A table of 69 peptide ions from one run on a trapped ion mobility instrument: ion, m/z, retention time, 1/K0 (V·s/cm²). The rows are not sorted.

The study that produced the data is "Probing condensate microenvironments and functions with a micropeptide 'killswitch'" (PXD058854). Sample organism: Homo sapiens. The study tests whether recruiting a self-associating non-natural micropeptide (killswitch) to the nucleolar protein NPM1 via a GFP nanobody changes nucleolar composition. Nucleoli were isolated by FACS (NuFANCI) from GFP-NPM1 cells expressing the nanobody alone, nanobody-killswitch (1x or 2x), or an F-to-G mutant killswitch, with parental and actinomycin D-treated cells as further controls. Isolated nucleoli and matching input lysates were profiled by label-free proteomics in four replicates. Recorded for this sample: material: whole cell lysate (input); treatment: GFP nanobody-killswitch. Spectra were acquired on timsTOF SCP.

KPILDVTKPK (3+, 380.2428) RT 17.8 min; 1/K0 = 0.720
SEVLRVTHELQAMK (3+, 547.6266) RT 29.7 min; 1/K0 = 0.830
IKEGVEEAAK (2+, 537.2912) RT 11.5 min; 1/K0 = 0.869
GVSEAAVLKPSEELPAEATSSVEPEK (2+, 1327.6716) RT 36.6 min; 1/K0 = 1.398
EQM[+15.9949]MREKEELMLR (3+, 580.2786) RT 25.4 min; 1/K0 = 0.827
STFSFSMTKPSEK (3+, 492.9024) RT 29.2 min; 1/K0 = 0.774
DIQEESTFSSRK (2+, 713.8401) RT 16.7 min; 1/K0 = 0.985
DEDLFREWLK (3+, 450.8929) RT 47.1 min; 1/K0 = 0.752
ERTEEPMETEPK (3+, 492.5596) RT 13.2 min; 1/K0 = 0.802
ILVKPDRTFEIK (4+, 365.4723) RT 28.9 min; 1/K0 = 0.727
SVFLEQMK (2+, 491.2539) RT 31.1 min; 1/K0 = 0.828
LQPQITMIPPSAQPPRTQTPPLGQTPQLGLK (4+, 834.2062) RT 45.9 min; 1/K0 = 1.023
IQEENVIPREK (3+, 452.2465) RT 19.4 min; 1/K0 = 0.736
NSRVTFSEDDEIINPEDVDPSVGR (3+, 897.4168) RT 39.8 min; 1/K0 = 0.967
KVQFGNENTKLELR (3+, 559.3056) RT 25.2 min; 1/K0 = 0.843
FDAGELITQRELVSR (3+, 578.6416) RT 38.6 min; 1/K0 = 0.823
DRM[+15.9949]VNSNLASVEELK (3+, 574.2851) RT 32.2 min; 1/K0 = 0.853
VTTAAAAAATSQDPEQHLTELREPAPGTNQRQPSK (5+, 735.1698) RT 28.1 min; 1/K0 = 1.008
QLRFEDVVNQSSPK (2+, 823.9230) RT 30.1 min; 1/K0 = 1.077
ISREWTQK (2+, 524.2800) RT 13.1 min; 1/K0 = 0.850
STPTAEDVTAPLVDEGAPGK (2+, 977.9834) RT 34.8 min; 1/K0 = 1.148
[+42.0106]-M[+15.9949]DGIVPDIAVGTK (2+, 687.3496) RT 42.8 min; 1/K0 = 1.012
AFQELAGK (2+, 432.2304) RT 17.0 min; 1/K0 = 0.768
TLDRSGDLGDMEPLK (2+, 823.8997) RT 30.6 min; 1/K0 = 1.063
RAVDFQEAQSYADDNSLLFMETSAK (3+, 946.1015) RT 45.1 min; 1/K0 = 1.020
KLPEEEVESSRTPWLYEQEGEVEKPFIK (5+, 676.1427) RT 39.8 min; 1/K0 = 0.942
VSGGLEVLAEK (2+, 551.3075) RT 31.2 min; 1/K0 = 0.871
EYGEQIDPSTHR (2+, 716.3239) RT 15.9 min; 1/K0 = 0.974
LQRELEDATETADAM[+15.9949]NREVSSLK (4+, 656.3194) RT 39.7 min; 1/K0 = 0.952
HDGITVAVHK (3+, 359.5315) RT 14.3 min; 1/K0 = 0.680
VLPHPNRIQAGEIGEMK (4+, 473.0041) RT 26.9 min; 1/K0 = 0.856
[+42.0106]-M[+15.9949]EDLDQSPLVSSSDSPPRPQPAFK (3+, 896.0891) RT 38.4 min; 1/K0 = 1.014
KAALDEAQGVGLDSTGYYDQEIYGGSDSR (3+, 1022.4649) RT 37.0 min; 1/K0 = 1.034
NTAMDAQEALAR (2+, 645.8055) RT 22.9 min; 1/K0 = 0.932
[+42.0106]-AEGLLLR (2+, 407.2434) RT 27.1 min; 1/K0 = 0.780
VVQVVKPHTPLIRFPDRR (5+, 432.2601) RT 29.9 min; 1/K0 = 0.745
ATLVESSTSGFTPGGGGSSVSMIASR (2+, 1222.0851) RT 39.3 min; 1/K0 = 1.303
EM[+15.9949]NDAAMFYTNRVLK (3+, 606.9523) RT 34.1 min; 1/K0 = 0.901
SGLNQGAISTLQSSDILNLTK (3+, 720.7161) RT 49.0 min; 1/K0 = 0.955
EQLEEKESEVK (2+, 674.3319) RT 12.6 min; 1/K0 = 0.972
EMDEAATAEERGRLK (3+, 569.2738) RT 16.0 min; 1/K0 = 0.857
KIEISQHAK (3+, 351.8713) RT 11.3 min; 1/K0 = 0.684
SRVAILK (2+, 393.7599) RT 16.1 min; 1/K0 = 0.763
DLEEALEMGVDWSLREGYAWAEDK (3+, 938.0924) RT 63.3 min; 1/K0 = 1.153
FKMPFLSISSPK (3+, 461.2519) RT 45.5 min; 1/K0 = 0.764
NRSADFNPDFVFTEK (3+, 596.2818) RT 38.9 min; 1/K0 = 0.824
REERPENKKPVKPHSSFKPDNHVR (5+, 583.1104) RT 11.1 min; 1/K0 = 0.918
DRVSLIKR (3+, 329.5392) RT 14.5 min; 1/K0 = 0.677
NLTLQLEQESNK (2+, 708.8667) RT 30.7 min; 1/K0 = 0.993
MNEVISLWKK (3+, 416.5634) RT 35.3 min; 1/K0 = 0.722
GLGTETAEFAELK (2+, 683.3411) RT 36.4 min; 1/K0 = 0.964
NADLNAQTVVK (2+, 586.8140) RT 21.0 min; 1/K0 = 0.920
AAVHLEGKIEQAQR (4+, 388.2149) RT 17.0 min; 1/K0 = 0.763
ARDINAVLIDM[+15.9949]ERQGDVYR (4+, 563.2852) RT 40.8 min; 1/K0 = 0.810
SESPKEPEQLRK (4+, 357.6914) RT 11.8 min; 1/K0 = 0.681
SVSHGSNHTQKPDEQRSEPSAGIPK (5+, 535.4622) RT 12.0 min; 1/K0 = 0.880
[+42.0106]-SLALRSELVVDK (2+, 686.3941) RT 39.7 min; 1/K0 = 1.002
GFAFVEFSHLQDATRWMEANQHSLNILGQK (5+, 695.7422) RT 56.9 min; 1/K0 = 0.886
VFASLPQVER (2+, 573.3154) RT 33.6 min; 1/K0 = 0.903
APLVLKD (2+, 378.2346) RT 23.1 min; 1/K0 = 0.729
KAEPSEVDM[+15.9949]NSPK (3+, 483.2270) RT 14.3 min; 1/K0 = 0.796
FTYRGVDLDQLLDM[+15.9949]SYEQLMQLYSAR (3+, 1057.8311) RT 63.3 min; 1/K0 = 1.076
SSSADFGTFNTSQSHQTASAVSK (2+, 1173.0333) RT 24.0 min; 1/K0 = 1.316
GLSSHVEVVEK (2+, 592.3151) RT 18.1 min; 1/K0 = 0.957
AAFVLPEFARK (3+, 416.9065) RT 39.1 min; 1/K0 = 0.750
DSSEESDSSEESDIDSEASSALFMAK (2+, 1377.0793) RT 42.8 min; 1/K0 = 1.354
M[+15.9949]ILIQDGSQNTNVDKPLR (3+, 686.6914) RT 32.2 min; 1/K0 = 0.936
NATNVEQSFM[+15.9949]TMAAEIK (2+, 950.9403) RT 45.8 min; 1/K0 = 1.146
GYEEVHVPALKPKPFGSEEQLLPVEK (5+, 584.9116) RT 40.5 min; 1/K0 = 0.910